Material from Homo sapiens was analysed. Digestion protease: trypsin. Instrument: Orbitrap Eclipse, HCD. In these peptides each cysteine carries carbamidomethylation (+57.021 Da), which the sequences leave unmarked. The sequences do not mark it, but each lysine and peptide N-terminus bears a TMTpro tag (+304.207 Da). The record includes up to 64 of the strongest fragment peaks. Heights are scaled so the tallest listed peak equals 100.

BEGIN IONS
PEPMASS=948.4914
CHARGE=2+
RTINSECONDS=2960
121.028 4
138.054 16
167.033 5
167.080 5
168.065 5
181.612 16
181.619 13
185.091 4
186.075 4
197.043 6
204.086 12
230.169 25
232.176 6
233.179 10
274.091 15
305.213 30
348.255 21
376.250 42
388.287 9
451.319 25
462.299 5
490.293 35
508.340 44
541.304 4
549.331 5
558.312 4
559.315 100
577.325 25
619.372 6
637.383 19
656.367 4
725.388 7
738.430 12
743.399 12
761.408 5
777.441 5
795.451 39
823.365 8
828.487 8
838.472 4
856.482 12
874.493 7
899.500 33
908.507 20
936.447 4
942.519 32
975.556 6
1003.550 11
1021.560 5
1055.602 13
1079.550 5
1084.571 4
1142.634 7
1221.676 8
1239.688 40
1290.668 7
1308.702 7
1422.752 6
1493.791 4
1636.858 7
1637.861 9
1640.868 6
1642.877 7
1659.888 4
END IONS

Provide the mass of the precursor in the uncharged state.
In daltons, 1894.968, from (m/z − 1.00728) × 2.

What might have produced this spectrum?
ANS[Phospho]PSLFGTEGK
Chance of being right: 99%

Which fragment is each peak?
int. PS-H2O 167.080, int. PS 185.091, whole tag 305.213, a1 348.255, b1 376.250, y1 451.319, a2 462.299, b2 490.293, y2 508.340, b3-H3PO4 559.315, y3-H2O 619.372, y3 637.383, b4-H3PO4 656.367, y4 738.430, b5-H3PO4 743.399, y5-H2O 777.441, y5 795.451, b5-H2O 823.365, b6-H3PO4 856.482, prec-H3PO4++ 899.500, b6-H2O 936.447, y6 942.519, b7-H3PO4 1003.550, y7 1055.602, y8 1142.634, y9-H2O 1221.676, y9 1239.688, b10-H3PO4 1290.668, y10-H3PO4 1308.702, y11-H3PO4 1422.752

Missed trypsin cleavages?
None were missed.

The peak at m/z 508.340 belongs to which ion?
m/z: 508.340 | Ion: y2 | Description: the last 2 residues (GK), charge 1+